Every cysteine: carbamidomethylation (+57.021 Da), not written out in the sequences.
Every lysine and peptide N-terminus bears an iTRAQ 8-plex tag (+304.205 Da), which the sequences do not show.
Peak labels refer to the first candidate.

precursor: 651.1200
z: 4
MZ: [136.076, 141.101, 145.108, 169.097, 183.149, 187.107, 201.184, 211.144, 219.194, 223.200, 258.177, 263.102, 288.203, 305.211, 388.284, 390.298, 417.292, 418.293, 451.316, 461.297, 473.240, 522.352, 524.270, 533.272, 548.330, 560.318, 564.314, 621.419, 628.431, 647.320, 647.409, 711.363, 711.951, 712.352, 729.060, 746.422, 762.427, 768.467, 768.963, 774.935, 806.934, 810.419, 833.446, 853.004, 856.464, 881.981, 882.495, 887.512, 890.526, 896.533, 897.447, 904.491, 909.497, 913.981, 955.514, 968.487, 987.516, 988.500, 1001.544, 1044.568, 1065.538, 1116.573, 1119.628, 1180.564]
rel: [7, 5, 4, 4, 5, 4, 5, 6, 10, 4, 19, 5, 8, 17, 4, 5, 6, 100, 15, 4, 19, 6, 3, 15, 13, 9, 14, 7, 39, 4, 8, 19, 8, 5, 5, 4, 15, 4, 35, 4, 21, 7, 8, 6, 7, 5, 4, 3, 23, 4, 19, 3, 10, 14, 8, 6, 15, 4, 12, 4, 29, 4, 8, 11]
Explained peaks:
288.203 → y2 +LR
564.314 → y4 +FE
810.419 → y6 +VM(+15.99)
897.447 → y7 +S
968.487 → y8 +A
1065.538 → y9 +P
533.272 → y9^2
1180.564 → y10 +D
806.934 → y11^2 +K
856.464 → y12^2 +V
913.981 → y13^2 +D
987.516 → y14^2 +F
418.293 → b1 +L
628.431 → b3 +PL
890.526 → b5 +FD
768.963 → b8^2 +VKD
853.004 → b10^2 +PA
896.533 → b11^2 +S
746.422 → y6-CH4SO
833.446 → y7-CH4SO
904.491 → y8-CH4SO
1001.544 → y9-CH4SO
524.270 → y9-H2O^2
774.935 → y11-CH4SO^2
881.981 → y13-CH4SO^2
955.514 → y14-CH4SO^2
887.512 → b11-H2O^2
390.298 → a1
141.101 → int(PA-CO)
169.097 → int(PA)
183.149 → int(PL-CO)
187.107 → int(SV)
211.144 → int(PL)
263.102 → int(FD)
473.240 → int(PLFD)
548.330 → int(KD)
762.427 → int(DVKD)
305.211 → intact tag
Peptide: LPLFDVKDPASVM(+15.99)FELR [confident, 99%]
Calculated monoisotopic mass: 2600.4498 Da; Matched intensity: 74%; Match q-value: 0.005; Cleavage: one end was not made by the enzyme

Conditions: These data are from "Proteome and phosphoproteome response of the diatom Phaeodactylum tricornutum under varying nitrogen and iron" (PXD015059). Species: Phaeodactylum tricornutum. The diatom Phaeodactylum tricornutum was grown under varying iron levels over a diel cycle, or under short-term nitrogen changes with different nitrogen sources. The proteome and phosphoproteome were profiled with iTRAQ labelling to find phosphorylation changes tied to nutrient status. Sample conditions: material: cells. For digestion, trypsin was used. Instrument = LTQ Orbitrap Velos.